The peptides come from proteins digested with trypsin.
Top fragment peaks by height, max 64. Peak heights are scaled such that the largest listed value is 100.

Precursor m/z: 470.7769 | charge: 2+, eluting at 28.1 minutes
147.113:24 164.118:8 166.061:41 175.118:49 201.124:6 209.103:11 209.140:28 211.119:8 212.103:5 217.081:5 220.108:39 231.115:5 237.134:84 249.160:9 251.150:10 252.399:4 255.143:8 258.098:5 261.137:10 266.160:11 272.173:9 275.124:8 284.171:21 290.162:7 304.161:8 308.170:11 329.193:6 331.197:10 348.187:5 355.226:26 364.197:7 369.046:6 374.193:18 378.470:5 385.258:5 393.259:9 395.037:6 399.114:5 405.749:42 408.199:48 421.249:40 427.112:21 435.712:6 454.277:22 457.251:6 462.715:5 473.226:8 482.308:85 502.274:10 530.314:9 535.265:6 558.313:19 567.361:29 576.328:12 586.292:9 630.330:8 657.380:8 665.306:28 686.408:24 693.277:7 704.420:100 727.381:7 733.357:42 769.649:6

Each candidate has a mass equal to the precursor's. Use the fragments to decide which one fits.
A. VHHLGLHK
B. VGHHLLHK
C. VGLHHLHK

A, which is VHHLGLHK.

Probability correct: 99%
Labelled peaks: y6+ (704.420) | b2+ (237.134) | y5+ (567.361) | a2+ (209.140) | y1+ (147.113) | y4+ (454.277) | y2+ (284.171) | b3+ (374.193) | int. HLG (308.170) | y2-H2O+ (266.160) | b6+ (657.380) | b6++ (329.193)